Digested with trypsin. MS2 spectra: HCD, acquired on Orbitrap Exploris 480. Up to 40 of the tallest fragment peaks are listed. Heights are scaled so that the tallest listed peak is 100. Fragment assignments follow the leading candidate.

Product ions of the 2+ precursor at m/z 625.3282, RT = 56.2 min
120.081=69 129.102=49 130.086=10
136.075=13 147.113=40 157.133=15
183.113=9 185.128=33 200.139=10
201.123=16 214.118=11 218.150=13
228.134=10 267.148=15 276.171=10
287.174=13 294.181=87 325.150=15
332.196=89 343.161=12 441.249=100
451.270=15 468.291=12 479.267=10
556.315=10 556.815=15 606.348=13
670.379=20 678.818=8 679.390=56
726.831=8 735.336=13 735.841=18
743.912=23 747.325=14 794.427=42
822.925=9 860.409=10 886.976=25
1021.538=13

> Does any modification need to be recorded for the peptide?
Yes, this peptide carries oxidation on M7.

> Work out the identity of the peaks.
* 147.113 = y1
* 679.390 = y5
* 228.134 = b3
* 343.161 = b4
* 129.102 = y1-H2O
* 130.086 = y1-NH3
* 325.150 = b4-H2O
* 200.139 = a3

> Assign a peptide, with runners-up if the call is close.
AGVDIDM[Oxidation]TKRK
Chance of being right: 99%

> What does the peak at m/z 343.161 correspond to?
Identity of m/z 343.161: b4 - the first 4 residues (AGVD), charge 1+.